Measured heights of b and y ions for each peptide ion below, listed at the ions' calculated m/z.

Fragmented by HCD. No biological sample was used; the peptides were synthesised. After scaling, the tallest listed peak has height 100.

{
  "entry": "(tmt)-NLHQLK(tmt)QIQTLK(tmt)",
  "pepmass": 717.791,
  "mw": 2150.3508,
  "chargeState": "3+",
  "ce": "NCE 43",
  "data": [
  {"mass": 376.28, "intensity": 100, "annotation": "y1"},
  {"mass": 344.21, "intensity": 93, "annotation": "b1"},
  {"mass": 457.30, "intensity": 54, "annotation": "b2"},
  {"mass": 594.36, "intensity": 35, "annotation": "b3"},
  {"mass": 722.41, "intensity": 29, "annotation": "b4"},
  {"mass": 489.36, "intensity": 25, "annotation": "y2"},
  {"mass": 590.41, "intensity": 24, "annotation": "y3"},
  {"mass": 718.47, "intensity": 24, "annotation": "y4"},
  {"mass": 660.91, "intensity": 21, "annotation": "b7++"},
  {"mass": 596.88, "intensity": 20, "annotation": "b6++"},
  {"mass": 835.50, "intensity": 12, "annotation": "b5"},
  {"mass": 831.55, "intensity": 9, "annotation": "y5"},
  {"mass": 781.48, "intensity": 8, "annotation": "b9++"},
  {"mass": 959.61, "intensity": 6, "annotation": "y6"}
]
}

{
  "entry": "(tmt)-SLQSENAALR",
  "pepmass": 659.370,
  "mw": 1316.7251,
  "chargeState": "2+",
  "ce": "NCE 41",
  "data": [
  {"mass": 175.12, "intensity": 100, "annotation": "y1"},
  {"mass": 888.45, "intensity": 46, "annotation": "y8"},
  {"mass": 558.34, "intensity": 41, "annotation": "b3"},
  {"mass": 317.20, "intensity": 36, "annotation": "b1"},
  {"mass": 430.28, "intensity": 33, "annotation": "y4"},
  {"mass": 774.42, "intensity": 33, "annotation": "b5"},
  {"mass": 959.50, "intensity": 27, "annotation": "b7"},
  {"mass": 544.32, "intensity": 23, "annotation": "y5"},
  {"mass": 760.39, "intensity": 16, "annotation": "y7"},
  {"mass": 1030.54, "intensity": 16, "annotation": "b8"},
  {"mass": 1001.54, "intensity": 14, "annotation": "y9"},
  {"mass": 288.20, "intensity": 8, "annotation": "y2"},
  {"mass": 359.24, "intensity": 7, "annotation": "y3"},
  {"mass": 673.36, "intensity": 6, "annotation": "y6"},
  {"mass": 444.73, "intensity": 3, "annotation": "y8++"}
]
}

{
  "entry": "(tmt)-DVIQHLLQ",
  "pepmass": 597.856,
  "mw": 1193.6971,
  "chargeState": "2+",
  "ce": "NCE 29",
  "data": [
  {"mass": 411.74, "intensity": 100, "annotation": "b5++"},
  {"mass": 468.28, "intensity": 87, "annotation": "b6++"},
  {"mass": 524.82, "intensity": 41, "annotation": "b7++"},
  {"mass": 685.41, "intensity": 22, "annotation": "b4"},
  {"mass": 260.16, "intensity": 10, "annotation": "y2"},
  {"mass": 822.47, "intensity": 9, "annotation": "b5"},
  {"mass": 147.08, "intensity": 7, "annotation": "y1"},
  {"mass": 557.35, "intensity": 4, "annotation": "b3"},
  {"mass": 935.55, "intensity": 4, "annotation": "b6"},
  {"mass": 510.30, "intensity": 3, "annotation": "y4"},
  {"mass": 373.24, "intensity": 2, "annotation": "y3"},
  {"mass": 444.27, "intensity": 2, "annotation": "b2"},
  {"mass": 345.20, "intensity": 1, "annotation": "b1"}
]
}

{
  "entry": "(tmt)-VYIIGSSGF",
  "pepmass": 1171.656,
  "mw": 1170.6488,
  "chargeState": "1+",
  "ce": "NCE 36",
  "data": [
  {"mass": 492.30, "intensity": 100, "annotation": "b2"},
  {"mass": 605.39, "intensity": 52, "annotation": "b3"},
  {"mass": 329.24, "intensity": 49, "annotation": "b1"},
  {"mass": 718.47, "intensity": 12, "annotation": "b4"},
  {"mass": 775.49, "intensity": 9, "annotation": "b5"},
  {"mass": 862.52, "intensity": 3, "annotation": "b6"},
  {"mass": 166.09, "intensity": 1, "annotation": "y1"},
  {"mass": 223.11, "intensity": 1, "annotation": "y2"},
  {"mass": 310.14, "intensity": 1, "annotation": "y3"}
]
}